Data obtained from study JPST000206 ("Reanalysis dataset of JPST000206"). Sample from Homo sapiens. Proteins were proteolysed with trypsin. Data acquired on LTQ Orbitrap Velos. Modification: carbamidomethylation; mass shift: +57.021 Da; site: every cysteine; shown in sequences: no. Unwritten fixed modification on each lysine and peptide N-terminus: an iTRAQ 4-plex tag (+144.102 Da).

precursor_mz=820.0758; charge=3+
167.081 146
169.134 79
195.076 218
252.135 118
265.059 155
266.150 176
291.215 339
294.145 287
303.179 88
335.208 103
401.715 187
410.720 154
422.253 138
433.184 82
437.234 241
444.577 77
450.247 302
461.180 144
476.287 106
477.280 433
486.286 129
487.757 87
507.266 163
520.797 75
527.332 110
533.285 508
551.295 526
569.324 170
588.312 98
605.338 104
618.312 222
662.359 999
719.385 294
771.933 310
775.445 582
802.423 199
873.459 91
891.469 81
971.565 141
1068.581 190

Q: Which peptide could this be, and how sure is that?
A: SAFTPATATGSSPS(ph)PVLGQGEK - fairly confident, 90%

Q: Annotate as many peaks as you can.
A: 291.215 (y1), 477.280 (y3), 605.338 (y4), 662.359 (y5), 775.445 (y6), 971.565 (y8), 486.286 (y8^2+), 618.312 (y10^2+), 303.179 (b2), 450.247 (b3), 551.295 (b4), 719.385 (b6), 891.469 (b8), 588.312 (y4-NH3), 520.797 (y9-H3PO4^2+), 569.324 (y10-H3PO4^2+), 533.285 (b4-H2O), 802.423 (b7-H2O), 873.459 (b8-H2O), 422.253 (a3), 265.059 (int(PS(ph))), 461.180 (int(PS(ph)PV))

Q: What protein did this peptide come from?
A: Intersectin-1 (ITSN1, Q15811), residues 891 to 912.